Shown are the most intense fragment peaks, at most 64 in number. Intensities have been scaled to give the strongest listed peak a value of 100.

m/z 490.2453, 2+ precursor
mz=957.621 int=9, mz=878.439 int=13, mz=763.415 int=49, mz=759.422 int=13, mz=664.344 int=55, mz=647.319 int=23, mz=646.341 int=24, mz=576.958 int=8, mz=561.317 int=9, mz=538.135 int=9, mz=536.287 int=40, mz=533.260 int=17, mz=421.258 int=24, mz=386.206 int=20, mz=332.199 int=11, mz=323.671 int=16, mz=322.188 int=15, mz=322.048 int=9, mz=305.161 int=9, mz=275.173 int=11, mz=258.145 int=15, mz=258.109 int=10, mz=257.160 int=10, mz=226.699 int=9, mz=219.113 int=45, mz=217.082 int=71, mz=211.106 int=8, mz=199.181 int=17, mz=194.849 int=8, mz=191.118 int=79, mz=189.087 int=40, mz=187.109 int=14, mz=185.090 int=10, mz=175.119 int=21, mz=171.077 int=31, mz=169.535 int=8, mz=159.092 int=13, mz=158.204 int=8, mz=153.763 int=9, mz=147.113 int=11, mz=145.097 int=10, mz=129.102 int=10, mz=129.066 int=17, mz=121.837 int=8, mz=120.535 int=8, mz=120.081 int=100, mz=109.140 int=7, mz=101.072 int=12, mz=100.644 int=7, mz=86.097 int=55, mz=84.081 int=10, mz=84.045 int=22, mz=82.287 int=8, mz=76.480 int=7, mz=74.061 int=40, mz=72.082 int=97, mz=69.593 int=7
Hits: {"TDVQDVFR": 0.99}
Modified residues: none
Theoretical neutral mass: 978.4771 Da
Precursor mass error: -1.0 ppm
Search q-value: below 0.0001
Source protein: RNA helicase (FUG_LOCUS55260, A0A4E9D2T3)
Protein's organism: Gibberella zeae
Precursor neutral mass: 978.476 Da
Residues whose order the peaks leave open: none
Labelled peaks: 120.081 (F immonium) | 72.082 (V immonium) | 217.082 (b2) | 664.344 (y5) | 763.415 (y6) | 189.087 (a2) | 536.287 (y4) | 74.061 (a1) | 646.341 (y5-18) | 421.258 (y3) | 647.319 (y5-17) | 84.045 (Q-17 immonium) | 175.119 (y1) | 323.671 (y5-18^2) | 322.188 (y2) | 878.439 (y7) | 101.072 (Q immonium) | 305.161 (y2-17)

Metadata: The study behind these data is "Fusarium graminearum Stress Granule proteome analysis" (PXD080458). Sample from Fusarium graminearum. The study characterises heat shock-induced stress granule-like structures in the wheat pathogen Fusarium graminearum, using purification followed by RNA-seq and proteomics. Proteins in the stress granule-enriched fraction were compared with whole-cell lysate under heat shock to find putative stress granule components, such as the mRNA export factor FgYra1. Conditions of this sample: extract: stress granule-enriched fraction. Proteins were cut into peptides with trypsin. Run on Q Exactive.